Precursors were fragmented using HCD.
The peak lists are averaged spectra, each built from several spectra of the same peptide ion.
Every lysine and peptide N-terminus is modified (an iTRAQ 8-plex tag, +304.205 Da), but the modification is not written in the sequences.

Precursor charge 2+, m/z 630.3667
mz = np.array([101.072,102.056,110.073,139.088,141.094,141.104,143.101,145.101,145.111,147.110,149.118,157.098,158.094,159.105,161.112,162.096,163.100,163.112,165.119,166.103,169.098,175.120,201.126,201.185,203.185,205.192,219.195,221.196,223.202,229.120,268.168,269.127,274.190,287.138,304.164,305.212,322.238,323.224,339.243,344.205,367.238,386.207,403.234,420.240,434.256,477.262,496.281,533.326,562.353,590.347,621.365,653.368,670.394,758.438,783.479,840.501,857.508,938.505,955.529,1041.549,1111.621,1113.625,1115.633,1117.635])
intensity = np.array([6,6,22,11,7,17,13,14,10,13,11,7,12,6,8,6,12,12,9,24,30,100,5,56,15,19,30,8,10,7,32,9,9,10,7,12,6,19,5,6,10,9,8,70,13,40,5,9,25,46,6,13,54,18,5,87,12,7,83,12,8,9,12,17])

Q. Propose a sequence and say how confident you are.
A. DGIPAVVER
ID confidence: firm

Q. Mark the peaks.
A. 102.056 imm E, 141.104 internal-PA-CO, 158.094 y1-NH3, 169.098 internal-PA, 175.120 y1, 201.126 internal-VE-CO, 229.120 internal-VE, 268.168 internal-GIP, 287.138 y2-NH3, 304.164 y2, 305.212 whole tag, 367.238 internal-PAVV, 386.207 y3-NH3, 403.234 y3, 420.240 b1, 477.262 b2, 496.281 internal-PAVVE, 562.353 a3, 590.347 b3, 621.365 prec-H2O^2+, 653.368 y6-NH3, 670.394 y6, 758.438 b5, 783.479 y7, 840.501 y8, 857.508 b6

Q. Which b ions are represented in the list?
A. b1, b2, b3, b5 and b6.

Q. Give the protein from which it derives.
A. Large ribosomal subunit protein uL2 (rplB, P60422), residues 72 to 80.